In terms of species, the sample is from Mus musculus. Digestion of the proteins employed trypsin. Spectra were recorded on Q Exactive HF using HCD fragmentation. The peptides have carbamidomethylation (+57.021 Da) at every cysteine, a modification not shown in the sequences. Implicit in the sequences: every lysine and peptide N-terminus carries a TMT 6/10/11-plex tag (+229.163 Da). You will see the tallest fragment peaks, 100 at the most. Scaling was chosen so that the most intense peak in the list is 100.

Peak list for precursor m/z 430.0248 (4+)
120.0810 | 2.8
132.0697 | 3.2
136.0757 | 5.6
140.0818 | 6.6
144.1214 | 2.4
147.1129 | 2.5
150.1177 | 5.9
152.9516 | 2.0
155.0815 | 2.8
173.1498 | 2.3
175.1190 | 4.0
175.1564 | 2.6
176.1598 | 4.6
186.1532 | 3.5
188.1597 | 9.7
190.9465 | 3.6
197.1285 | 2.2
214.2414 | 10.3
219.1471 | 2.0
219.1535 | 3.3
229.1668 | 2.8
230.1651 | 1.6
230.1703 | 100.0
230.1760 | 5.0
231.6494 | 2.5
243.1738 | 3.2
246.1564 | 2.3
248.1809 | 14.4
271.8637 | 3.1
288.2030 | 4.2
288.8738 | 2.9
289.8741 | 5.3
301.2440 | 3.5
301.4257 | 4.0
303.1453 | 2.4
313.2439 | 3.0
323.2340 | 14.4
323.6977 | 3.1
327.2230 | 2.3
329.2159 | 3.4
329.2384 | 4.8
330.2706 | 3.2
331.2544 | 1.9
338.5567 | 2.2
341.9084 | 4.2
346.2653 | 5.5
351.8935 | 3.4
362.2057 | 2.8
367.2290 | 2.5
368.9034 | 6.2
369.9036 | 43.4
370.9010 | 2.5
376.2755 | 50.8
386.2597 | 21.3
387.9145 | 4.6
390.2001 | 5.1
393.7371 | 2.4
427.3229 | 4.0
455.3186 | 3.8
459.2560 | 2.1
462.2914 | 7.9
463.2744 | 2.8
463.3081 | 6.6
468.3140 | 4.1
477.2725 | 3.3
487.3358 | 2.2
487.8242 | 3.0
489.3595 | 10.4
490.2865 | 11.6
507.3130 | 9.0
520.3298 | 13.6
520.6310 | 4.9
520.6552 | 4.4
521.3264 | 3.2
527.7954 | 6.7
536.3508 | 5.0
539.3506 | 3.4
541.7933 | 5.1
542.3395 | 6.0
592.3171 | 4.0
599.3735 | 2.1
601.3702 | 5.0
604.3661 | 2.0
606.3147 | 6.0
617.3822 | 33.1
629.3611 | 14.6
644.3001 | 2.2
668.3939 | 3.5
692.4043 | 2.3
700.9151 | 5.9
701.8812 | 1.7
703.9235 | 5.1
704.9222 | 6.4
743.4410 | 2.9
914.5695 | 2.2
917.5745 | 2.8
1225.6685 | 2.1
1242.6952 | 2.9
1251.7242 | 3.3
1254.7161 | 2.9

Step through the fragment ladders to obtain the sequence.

With m/z 430.0248 and charge 4+, the precursor has a neutral mass of 1716.070 Da.

y series, C-terminal residue first, counted from water plus a proton (19.018):
y1 376.2755: +357.2577 = K(+229.16)
y2 463.3081: +87.0326 = S
y3 520.3298: +57.0217 = G
y4 617.3822: +97.0524 = P
The gap from the last y ion to the whole peptide (MH+) is 1099.70, which corresponds to a gap of unknown composition

For the b series, read from the N-terminus and start from a proton (1.007):
b1 327.2230: +326.2157 = P with the terminal +229.16
b2 490.2865: +163.0635 = Y
b4 743.4410: +253.1545 = perhaps P + R (order unknown)

b 743.4410 plus y 617.3822 differs from the neutral mass plus two protons by 357.26 = K(+229.16)

Together the steps give PY{253.1545}KPGSK, with each open stretch written as its mass.

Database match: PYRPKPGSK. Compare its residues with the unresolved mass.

- RP: calculated 253.154, observed 253.1545
Peptide mass: 1716.066 Da (calculated).

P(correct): 99%
Annotated peaks: 376.2755: y1 | 463.3081: y2 | 520.3298: y3 | 617.3822: y4 | 487.8242: y5++ | 536.3508: y6++ | 327.2230: b1 | 490.2865: b2 | 323.6977: b3++ | 743.4410: b4 | 599.3735: b6++ | 629.3611: b3-NH3 | 542.3395: b5-NH3++ | 462.2914: a2 | 136.0757: imm Y | 230.1703: whole tag